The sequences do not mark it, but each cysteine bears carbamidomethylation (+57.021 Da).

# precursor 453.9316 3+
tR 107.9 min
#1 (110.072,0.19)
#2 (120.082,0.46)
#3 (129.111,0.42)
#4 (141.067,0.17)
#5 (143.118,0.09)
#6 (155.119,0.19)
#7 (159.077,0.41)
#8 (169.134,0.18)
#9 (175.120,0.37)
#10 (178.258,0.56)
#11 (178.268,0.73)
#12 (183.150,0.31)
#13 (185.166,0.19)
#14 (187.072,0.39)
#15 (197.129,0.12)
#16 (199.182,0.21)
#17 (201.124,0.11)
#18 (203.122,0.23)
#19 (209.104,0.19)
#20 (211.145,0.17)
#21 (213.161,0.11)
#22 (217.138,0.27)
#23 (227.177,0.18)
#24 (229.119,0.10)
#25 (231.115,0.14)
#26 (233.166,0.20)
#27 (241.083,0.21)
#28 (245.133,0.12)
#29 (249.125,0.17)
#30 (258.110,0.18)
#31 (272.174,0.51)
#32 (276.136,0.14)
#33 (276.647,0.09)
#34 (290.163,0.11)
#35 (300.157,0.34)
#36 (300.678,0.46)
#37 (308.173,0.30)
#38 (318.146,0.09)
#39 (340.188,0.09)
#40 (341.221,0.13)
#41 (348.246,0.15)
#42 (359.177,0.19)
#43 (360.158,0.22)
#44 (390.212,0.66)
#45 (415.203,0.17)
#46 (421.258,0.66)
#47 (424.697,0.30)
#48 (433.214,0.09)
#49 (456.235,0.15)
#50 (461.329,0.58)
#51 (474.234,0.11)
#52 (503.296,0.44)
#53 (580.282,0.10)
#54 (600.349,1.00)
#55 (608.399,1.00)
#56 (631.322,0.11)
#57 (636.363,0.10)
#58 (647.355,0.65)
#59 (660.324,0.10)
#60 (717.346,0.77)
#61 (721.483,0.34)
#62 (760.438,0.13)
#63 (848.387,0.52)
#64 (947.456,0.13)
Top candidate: HAVLPELPLASGR (almost certain, 99%)
Modified residues: none
Chemical formula: C61H102N18O17
Calculated mass: 1358.7670 Da
Explained intensity: 29%
Protein match: Hypothetical conserved protein (RHE_CH00054, Q2KE49)
Position in protein: 37-49
Precursor neutral mass: 1358.773 Da
Order not shown by the fragments: H1-A2, P5-E6, A10-G12
Ion assignments:
- imm(H), 110.072
- y1, 175.120
- b2, 209.104
- b3-H2O, 290.163
- y6++, 300.678
- b3, 308.173
- int(LPE), 340.188
- y4, 390.212
- b4, 421.258
- y5, 503.296
- y6, 600.349
- b6, 647.355
- b7, 760.438

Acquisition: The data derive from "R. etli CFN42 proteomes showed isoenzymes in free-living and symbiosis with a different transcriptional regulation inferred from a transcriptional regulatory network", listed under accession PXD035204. The biological source of the sample is Rhizobium etli CFN 42. Recorded for this sample: strain: CFN42; material: bacteroids from root nodules; setting: symbiosis with Phaseolus vulgaris; time: 18 days post-inoculation. Proteins were subjected to digestion with trypsin. Fragmentation was carried out by HCD, with LTQ as the instrument.